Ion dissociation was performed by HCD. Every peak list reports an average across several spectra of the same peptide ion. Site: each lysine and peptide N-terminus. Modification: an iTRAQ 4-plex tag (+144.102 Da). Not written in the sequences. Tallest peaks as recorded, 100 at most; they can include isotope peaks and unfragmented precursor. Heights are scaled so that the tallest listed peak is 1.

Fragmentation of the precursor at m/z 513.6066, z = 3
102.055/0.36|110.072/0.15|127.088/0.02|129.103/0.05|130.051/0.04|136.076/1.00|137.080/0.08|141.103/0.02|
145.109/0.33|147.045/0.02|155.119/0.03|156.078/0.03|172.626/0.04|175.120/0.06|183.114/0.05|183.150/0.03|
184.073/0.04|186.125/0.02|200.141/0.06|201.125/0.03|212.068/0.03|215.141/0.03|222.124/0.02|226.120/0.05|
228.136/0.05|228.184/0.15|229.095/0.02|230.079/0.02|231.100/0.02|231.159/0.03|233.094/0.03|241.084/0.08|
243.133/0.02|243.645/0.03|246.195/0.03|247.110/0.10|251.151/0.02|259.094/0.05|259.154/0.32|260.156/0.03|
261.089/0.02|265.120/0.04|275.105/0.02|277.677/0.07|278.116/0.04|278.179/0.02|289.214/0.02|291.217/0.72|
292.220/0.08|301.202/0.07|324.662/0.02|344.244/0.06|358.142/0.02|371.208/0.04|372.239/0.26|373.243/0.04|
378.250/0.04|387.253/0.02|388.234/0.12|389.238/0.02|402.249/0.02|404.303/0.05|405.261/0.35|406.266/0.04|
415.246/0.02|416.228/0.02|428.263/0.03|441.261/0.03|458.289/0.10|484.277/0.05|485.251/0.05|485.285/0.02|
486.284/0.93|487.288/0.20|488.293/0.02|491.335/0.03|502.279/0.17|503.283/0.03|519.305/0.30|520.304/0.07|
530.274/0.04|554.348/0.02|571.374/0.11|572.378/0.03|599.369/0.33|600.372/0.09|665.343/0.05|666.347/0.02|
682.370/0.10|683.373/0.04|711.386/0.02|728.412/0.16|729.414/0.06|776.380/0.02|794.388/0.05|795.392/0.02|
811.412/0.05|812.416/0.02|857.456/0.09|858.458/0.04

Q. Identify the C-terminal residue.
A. Lysine, i.e. K.

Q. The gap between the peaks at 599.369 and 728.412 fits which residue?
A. It works out to 129.043, which fits glutamate (E) (residue mass 129.043).

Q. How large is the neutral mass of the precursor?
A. Multiplying (m/z − 1.00728) by 3 gives a neutral mass of 1537.798 Da.

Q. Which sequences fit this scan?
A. NINIEEYNNK
Confidence: confident

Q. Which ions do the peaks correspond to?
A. 291.217: y1+ +K; 405.261: y2+ +N; 519.305: y3+ +N; 682.370: y4+ +Y; 811.412: y5+ +E; 259.154: b1+ +N; 372.239: b2+ +I; 486.284: b3+ +N; 599.369: b4+ +I; 728.412: b5+ +E; 857.456: b6+ +E; 387.253: y2-H2O+; 388.234: y2-NH3+; 502.279: y3-NH3+; 665.343: y4-NH3+; 794.388: y5-NH3+; 711.386: b5-NH3+; 231.159: a1+; 344.244: a2+; 458.289: a3+; 571.374: a4+; 200.141: internal IN-CO; 215.141: internal IE-CO; 228.136: internal IN; 229.095: internal NN; 231.100: internal EE-CO; 241.084: internal EE-H2O; 243.133: internal IE; 259.094: internal EE; 278.116: internal YN; 102.055: Imm-E; 136.076: Imm-Y; 145.109: tag ion; 137.080: Imm-Y M+1; 260.156: b1+ M+1; 292.220: y1+ M+1; 373.243: b2+ M+1; 389.238: y2-NH3+ M+1; 406.266: y2+ M+1; 487.288: b3+ M+1; 488.293: b3+ M+2; 503.283: y3-NH3+ M+1; 520.304: y3+ M+1; 572.378: a4+ M+1; 600.372: b4+ M+1; 666.347: y4-NH3+ M+1; 683.373: y4+ M+1; 729.414: b5+ M+1; 795.392: y5-NH3+ M+1; 812.416: y5+ M+1; 858.458: b6+ M+1

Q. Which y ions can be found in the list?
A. y1, y2, y3, y4 and y5.

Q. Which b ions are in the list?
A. b1, b2, b3, b4, b5 and b6.

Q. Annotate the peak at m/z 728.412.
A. The ion b5+ gives the peak at m/z 728.412; it corresponds to the first 5 residues (NINIE), charge 1+.